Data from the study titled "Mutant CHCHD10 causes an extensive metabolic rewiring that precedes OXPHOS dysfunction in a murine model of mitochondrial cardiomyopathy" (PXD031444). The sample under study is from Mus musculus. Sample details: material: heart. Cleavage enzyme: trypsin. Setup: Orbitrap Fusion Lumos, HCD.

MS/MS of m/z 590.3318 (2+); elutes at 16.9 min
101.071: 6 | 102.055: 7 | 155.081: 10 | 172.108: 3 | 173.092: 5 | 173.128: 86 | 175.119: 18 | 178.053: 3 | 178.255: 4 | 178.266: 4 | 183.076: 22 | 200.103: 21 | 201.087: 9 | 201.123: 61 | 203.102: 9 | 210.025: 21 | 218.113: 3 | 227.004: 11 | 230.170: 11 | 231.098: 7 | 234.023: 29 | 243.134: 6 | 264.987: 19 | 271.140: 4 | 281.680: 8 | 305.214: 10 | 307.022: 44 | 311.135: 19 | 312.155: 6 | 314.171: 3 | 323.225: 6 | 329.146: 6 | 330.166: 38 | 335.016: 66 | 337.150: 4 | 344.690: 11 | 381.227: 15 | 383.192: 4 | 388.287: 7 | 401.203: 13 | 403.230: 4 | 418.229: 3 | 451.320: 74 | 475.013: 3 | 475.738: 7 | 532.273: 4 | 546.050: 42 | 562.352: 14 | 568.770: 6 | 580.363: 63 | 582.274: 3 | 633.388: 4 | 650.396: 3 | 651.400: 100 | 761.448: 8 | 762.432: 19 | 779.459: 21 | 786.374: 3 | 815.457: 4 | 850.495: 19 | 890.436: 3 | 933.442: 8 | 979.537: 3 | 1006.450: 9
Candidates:
1) SLEAQAEK(+304.21) - near certain, 99%
Molecular formula: C44[13C]7H87N11[15N]2O18
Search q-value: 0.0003
Observed mass: 1178.649 Da
Explained peaks: {"y1": 451.320, "y2": 580.363, "y3": 651.400, "y4": 779.459, "y5": 850.495, "y6": 979.537, "b2": 201.123, "b3": 330.166, "b4": 401.203, "y2-H2O": 562.352, "y3-H2O": 633.388, "y4-H2O": 761.448, "y4-NH3": 762.432, "y4-H2O++": 381.227, "b3-H2O": 312.155, "b4-H2O": 383.192, "a2": 173.128, "int AQ-CO": 172.108, "int EA-CO": 173.092, "int EA-H2O": 183.076, "int AQ": 200.103, "int EA": 201.087, "int LE": 243.134, "int AQA": 271.140, "int EAQ-H2O": 311.135, "int LEA": 314.171, "int EAQ": 329.146, "immonium Q": 101.071, "immonium E": 102.055, "tag ion": 305.214}